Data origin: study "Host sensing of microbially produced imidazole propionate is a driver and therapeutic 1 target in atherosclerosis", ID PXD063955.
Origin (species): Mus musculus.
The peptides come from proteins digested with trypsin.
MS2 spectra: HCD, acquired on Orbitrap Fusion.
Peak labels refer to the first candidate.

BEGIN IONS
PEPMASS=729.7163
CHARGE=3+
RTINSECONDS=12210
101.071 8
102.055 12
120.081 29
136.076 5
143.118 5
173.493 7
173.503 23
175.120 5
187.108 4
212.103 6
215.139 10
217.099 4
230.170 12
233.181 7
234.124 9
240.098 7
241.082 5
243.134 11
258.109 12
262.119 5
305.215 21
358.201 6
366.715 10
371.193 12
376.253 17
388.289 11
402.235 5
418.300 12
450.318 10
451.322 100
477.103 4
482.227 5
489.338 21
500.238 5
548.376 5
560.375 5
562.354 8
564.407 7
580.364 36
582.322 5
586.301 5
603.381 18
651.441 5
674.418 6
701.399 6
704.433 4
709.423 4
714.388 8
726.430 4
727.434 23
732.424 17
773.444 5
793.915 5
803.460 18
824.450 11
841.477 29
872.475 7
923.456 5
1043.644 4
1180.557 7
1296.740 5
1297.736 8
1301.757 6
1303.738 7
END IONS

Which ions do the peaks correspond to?
451.322 y1 | 580.364 y2 | 727.434 y3 | 841.477 y4 | 243.134 b2 | 371.193 b3 | 500.238 b4 | 562.354 y2-H2O | 709.423 y3-H2O | 824.450 y4-NH3 | 482.227 b4-H2O | 215.139 a2 | 234.124 NF-CO internal | 240.098 EQ-H2O internal | 258.109 EQ internal | 262.119 NF internal | 101.071 imm(Q) | 102.055 imm(E) | 120.081 imm(F) | 305.215 whole tag

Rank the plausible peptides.
LEQELFSGGNTGINFEK[TMTpro]
ID confidence: firm

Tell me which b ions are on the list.
b2, b3 and b4.

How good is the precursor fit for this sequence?
m/z calculated: 729.7133. Resulting error: +4.1 ppm.